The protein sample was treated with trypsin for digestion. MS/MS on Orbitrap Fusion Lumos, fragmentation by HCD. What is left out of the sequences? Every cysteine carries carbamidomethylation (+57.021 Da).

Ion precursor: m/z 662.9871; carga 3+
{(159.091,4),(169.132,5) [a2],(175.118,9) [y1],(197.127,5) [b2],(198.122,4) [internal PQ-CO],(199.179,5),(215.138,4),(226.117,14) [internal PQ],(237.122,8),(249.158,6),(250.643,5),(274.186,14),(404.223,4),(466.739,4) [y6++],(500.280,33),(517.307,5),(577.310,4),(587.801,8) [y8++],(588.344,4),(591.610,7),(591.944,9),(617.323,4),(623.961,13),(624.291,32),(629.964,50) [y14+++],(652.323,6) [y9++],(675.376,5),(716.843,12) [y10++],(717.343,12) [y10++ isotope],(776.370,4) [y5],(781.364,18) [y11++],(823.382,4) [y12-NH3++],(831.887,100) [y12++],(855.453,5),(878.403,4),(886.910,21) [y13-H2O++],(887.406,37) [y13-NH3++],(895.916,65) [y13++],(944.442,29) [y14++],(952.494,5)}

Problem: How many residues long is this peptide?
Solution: Its length is 15 residues.

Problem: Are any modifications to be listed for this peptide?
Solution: No, none.

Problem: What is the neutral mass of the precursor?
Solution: Neutral mass = 3 × (m/z − 1.00728) = 1985.939 Da.

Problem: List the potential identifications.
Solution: VPQTEEELERYYQFR - 0.99